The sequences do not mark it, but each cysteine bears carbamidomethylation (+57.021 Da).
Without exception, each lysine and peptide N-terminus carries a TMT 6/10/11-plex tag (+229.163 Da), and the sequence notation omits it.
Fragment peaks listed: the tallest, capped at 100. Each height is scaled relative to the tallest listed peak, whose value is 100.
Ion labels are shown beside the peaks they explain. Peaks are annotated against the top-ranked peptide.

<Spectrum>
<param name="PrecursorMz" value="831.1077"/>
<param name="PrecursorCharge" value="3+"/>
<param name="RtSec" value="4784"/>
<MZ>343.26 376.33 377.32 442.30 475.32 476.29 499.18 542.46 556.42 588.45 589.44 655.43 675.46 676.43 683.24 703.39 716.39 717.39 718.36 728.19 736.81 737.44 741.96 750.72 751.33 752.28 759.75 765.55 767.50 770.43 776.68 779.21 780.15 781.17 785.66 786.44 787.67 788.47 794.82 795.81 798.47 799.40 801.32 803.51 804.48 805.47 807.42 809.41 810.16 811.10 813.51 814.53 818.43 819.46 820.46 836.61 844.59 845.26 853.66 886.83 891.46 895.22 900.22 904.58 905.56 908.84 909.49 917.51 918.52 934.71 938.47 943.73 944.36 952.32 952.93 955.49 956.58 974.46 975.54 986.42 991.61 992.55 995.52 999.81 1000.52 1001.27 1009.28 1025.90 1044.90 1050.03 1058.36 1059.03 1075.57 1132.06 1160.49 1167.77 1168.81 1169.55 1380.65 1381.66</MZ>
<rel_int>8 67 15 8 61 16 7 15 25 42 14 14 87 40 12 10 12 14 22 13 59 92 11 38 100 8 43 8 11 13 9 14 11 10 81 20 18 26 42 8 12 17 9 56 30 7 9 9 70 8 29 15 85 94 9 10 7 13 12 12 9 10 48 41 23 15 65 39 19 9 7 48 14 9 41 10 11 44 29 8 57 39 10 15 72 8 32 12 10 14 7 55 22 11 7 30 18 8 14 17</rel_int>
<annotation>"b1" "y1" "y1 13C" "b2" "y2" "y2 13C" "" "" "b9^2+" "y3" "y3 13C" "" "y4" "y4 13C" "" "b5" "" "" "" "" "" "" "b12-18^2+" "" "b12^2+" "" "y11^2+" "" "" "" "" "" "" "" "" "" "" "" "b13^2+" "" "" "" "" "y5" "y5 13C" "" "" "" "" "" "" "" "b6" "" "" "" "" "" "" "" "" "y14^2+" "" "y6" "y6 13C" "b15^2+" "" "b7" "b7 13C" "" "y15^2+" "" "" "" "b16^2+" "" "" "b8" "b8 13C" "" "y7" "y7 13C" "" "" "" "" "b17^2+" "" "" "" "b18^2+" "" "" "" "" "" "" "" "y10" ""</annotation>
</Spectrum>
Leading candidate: IVSSSDVGHD[Dehydrated]EYSTQSLVK
Confidence: 0.70
Close rivals: IVSSSDVGHDE[Dehydrated]YSTQSLVK, probability 0.15
Source protein: Spectrin beta chain, non-erythrocytic 1 (SPTBN1, Q01082) | Residues: 766-784 | Protein's organism: Homo sapiens

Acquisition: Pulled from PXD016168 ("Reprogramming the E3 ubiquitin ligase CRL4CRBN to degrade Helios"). Species of origin: Homo sapiens. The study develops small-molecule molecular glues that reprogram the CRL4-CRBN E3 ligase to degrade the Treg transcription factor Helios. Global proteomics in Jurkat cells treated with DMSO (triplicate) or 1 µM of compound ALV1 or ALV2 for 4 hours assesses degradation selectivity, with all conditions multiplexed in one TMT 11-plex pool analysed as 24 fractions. Recorded for this sample: run type: fraction series; strain: Jurkat; material: cells; health: T-cell acute lymphoblastic leukemia cell line; time: 4 hours; tmt channels: vehicle (DMSO) x3, ALV1 1 µM, ALV2 1 µM; fraction: 4. The proteins underwent trypsin digestion. Recorded with CID fragmentation (instrument: Orbitrap Fusion Lumos). Fragment tolerance: 0.5 m/z.